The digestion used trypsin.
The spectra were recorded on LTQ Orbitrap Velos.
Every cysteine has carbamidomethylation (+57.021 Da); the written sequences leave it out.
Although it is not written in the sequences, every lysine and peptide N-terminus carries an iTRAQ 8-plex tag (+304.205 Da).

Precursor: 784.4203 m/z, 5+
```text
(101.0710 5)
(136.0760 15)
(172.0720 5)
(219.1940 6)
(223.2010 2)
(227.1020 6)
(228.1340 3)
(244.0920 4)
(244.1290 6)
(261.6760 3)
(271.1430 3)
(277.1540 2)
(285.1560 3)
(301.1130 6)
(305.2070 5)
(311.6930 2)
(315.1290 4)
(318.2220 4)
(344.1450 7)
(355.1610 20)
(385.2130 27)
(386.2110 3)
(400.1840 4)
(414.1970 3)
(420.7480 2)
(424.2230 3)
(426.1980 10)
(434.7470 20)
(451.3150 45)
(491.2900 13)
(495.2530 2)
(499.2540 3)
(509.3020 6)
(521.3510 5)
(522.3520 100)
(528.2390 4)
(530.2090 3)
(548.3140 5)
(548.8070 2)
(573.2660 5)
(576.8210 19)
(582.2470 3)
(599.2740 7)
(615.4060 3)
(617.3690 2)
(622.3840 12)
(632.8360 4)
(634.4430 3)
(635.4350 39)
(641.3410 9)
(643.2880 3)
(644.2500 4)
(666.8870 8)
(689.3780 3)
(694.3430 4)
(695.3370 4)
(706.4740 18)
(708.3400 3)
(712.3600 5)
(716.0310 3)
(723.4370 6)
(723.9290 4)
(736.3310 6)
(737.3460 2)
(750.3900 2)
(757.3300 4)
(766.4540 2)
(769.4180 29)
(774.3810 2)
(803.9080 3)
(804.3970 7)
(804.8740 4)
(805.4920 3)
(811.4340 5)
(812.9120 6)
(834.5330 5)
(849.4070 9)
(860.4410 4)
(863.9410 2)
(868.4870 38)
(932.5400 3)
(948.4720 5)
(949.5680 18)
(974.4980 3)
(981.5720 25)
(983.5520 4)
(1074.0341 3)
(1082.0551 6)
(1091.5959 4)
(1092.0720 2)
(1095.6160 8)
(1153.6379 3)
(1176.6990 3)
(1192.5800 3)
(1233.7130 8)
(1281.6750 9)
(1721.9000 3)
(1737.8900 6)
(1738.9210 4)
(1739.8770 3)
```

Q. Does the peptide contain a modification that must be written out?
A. Yes, it is modified: oxidation on M4.

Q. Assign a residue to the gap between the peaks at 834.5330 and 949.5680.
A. Spacing 115.0350 -> aspartate (D), residue mass 115.0269.

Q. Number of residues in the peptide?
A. 30 residues in total.

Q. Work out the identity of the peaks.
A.
y1 +K: 451.32
y2 +A: 522.35
y3 +I: 635.44
y3^2: 318.22
y4 +A: 706.47
y5 +Q: 834.53
y6 +D: 949.57
y8 +NI: 1176.70
y9 +G: 1233.71
y10^2 +V: 666.89
y11^2 +L: 723.44
b2 +GF: 509.30
b3 +L: 622.38
b4 +M(+15.99): 769.42
b5 +V: 868.49
b6 +L: 981.57
b7 +N: 1095.62
b9 +GE: 1281.68
b13: 1737.89
y6-NH3: 932.54
b2-H2O: 491.29
internal NG: 172.07
internal PE: 227.10
internal LN: 228.13
internal DQ: 244.09
internal YL: 277.15
internal LNG: 285.16
internal NGE: 301.11
internal DQA: 315.13
internal LDD: 344.15
internal PEQ: 355.16
internal GNID: 400.18
internal LNGE: 414.20
internal FYL: 424.22
internal PEQA: 426.20
internal PEQAF: 573.27
internal PEQAFY: 736.33
imm(Q): 101.07
imm(Y): 136.08

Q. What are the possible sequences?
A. GFLM(+15.99)VLNGELDDLPEQAFYLVGNIDQAIAK, secure

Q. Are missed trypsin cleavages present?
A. The peptide contains none.

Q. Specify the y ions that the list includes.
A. y1, y2, y3, y4, y5, y6, y8, y9, y10 and y11.